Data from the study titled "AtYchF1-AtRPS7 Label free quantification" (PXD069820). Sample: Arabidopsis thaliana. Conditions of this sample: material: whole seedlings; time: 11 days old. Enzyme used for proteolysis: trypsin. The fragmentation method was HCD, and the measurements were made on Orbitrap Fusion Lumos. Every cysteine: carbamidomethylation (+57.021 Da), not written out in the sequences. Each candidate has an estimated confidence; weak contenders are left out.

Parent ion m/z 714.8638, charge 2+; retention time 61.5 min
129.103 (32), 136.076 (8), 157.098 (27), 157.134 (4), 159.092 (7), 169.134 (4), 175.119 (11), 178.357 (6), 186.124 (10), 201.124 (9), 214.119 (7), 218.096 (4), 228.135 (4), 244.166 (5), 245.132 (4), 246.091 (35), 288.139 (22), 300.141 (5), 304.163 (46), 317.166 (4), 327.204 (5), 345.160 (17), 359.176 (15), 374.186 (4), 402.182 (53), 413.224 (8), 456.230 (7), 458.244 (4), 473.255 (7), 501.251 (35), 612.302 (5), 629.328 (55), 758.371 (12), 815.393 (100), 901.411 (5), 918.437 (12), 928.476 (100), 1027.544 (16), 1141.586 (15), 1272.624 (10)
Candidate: [+43.0058]-IMNVLGEPIDER
Conf.: high, 90%
Monoisotopic mass: 1427.7079 Da | Intensity explained: 86% | Bonds covered: 9 of 11 | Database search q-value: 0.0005
Peak identities: y8 (928.476) | y7 (815.393) | y5 (629.328) | b3 (402.182) | y2 (304.163) | internal-MN (246.091) | b4 (501.251) | a1 (129.103) | b1 (157.098) | b2 (288.139) | internal-MNV (345.160) | y9 (1027.544) | y10 (1141.586) | y6 (758.371) | y1 (175.119) | internal-NV-CO (186.124) | y11 (1272.624) | a4 (473.255) | y8-NH3++ (456.230) | internal-NV (214.119) | y5-NH3 (612.302) | internal-NVL (327.204) | internal-MNVL (458.244) | a3 (374.186) | internal-MN-CO (218.096)